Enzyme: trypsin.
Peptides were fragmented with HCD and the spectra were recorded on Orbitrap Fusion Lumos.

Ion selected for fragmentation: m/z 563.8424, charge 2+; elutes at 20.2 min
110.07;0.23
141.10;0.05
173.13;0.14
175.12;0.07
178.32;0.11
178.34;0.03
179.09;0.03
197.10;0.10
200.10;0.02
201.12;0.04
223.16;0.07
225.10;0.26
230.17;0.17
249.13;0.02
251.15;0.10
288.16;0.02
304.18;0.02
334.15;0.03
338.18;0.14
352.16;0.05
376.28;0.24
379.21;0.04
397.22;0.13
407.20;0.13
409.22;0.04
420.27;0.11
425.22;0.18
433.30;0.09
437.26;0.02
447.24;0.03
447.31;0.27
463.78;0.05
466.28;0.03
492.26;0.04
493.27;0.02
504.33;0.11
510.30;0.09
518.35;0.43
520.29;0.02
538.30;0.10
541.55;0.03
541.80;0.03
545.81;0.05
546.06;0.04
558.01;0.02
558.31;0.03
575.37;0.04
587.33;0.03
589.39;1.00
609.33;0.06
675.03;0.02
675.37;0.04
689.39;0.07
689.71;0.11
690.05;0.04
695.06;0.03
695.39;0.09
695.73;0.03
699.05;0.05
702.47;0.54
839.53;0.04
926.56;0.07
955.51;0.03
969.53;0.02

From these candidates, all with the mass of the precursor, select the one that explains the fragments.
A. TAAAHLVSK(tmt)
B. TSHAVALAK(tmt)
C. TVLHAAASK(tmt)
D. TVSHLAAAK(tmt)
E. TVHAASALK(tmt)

Final answer: D, TVSHLAAAK(tmt). b and y ions that find a matching peak: 1 for A, 2 for B, 4 for C, 14 for D and 6 for E.

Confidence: confident, 99%
Explained peaks: 376.28 (y1), 447.31 (y2), 518.35 (y3), 589.39 (y4), 702.47 (y5), 839.53 (y6), 420.27 (y6²⁺), 926.56 (y7), 463.78 (y7²⁺), 201.12 (b2), 288.16 (b3), 425.22 (b4), 538.30 (b5), 609.33 (b6), 407.20 (b4-H2O), 520.29 (b5-H2O), 173.13 (a2), 397.22 (a4), 510.30 (a5), 197.10 (int(SH-CO)), 223.16 (int(HL-CO)), 225.10 (int(SH)), 251.15 (int(HL)), 338.18 (int(SHL)), 409.22 (int(SHLA)), 110.07 (imm. H), 230.17 (whole tag)